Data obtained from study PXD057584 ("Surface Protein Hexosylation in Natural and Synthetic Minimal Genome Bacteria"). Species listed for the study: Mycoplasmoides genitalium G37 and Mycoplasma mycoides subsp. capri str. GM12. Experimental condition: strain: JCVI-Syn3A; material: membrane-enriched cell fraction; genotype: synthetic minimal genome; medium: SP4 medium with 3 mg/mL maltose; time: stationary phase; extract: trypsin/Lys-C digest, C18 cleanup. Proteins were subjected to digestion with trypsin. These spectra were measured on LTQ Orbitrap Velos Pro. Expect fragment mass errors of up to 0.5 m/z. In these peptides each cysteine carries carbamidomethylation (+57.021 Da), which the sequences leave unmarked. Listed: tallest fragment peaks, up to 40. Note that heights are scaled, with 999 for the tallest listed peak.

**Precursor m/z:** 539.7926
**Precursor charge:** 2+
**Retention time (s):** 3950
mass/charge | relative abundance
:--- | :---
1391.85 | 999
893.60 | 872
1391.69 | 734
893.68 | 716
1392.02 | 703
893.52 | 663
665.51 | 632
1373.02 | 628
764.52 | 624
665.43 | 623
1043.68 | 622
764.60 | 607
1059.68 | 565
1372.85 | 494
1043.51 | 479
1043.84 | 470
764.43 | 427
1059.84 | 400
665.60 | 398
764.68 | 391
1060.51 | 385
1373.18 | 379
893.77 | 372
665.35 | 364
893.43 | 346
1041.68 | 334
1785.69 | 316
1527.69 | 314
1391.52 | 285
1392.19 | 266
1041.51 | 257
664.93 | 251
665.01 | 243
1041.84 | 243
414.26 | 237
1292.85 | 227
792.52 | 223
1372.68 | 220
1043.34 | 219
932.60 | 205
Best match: NAEVLEYIK
Match confidence: 90%
PTMs: none; Elemental formula: C49H79N11O16; Monoisotopic mass: 1077.5706 Da; Share of listed intensity explained: 14%; Backbone bonds with an ion: 4 of 8; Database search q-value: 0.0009; Protein: YmdB-like family protein (TS59_0539, A0AAE2EI21)
Labelled peaks:
- b4+, 414.26
- y5+, 665.51
- y6+, 764.52
- y7+, 893.60
- b8+, 932.60